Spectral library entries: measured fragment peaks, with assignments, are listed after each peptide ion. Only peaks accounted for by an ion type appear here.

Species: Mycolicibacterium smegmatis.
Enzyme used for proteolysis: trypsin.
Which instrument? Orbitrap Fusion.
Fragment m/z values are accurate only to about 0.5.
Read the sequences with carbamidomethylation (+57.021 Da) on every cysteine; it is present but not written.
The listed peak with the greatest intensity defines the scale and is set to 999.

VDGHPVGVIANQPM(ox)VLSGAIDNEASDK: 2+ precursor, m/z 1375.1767
(130.07,269) [y1-NH3]
(349.25,335) [y3]
(381.24,999) [a4]
(409.14,925) [b4]
(410.09,239) [b4 13C]
(420.24,453) [y4]
(478.18,197) [a5]
(506.29,255) [b5]
(549.30,213) [y5]
(577.23,228) [a6]
(605.31,280) [b6]
(663.19,631) [y6]
(733.40,363) [y14 2+ or a8]
(761.41,714) [b8]
(778.45,336) [y7]
(874.62,216) [b9]
(1041.46,333) [b11-H2O]
(1106.59,241) [y11]
(1107.62,208) [y11 13C]
(1187.70,315) [b12]
(1188.67,272) [b12 13C]
(1219.55,268) [y12]
ID confidence: very high

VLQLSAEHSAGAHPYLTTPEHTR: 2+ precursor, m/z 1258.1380
(175.18,268) [y1]
(341.24,327) [b3]
(639.40,615) [y5]
(640.27,228) [y5 13C]
(741.42,173) [b7]
(841.57,355) [y7]
(878.52,236) [b8]
(888.35,653) [y16 2+ or b17 2+]
(952.69,186) [y17 2+]
(954.74,208) [y8]
(965.58,245) [b9]
(966.39,183) [b9 13C]
(1019.61,201) [b10-NH3]
(1031.67,168) [y19 2+]
(1093.62,239) [b11]
(1164.71,279) [b12]
(1165.71,211) [b12 13C]
(1214.71,999) [y10]
(1215.72,766) [y10 13C]
(1273.76,218) [a13]
(1301.75,289) [b13]
(1302.74,206) [b13 13C]
ID confidence: very high

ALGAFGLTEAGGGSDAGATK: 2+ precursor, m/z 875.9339
(157.10,522) [a2]
(185.07,634) [b2]
(242.11,999) [b3]
(313.21,603) [b4]
(376.20,834) [y4]
(447.29,526) [y5]
(763.44,598) [y9]
(820.42,938) [y10]
(891.48,694) [y11]
(1020.45,571) [y12]
(1121.58,936) [y13]
(1234.49,444) [y14]
(1291.62,530) [y15]
ID confidence: very high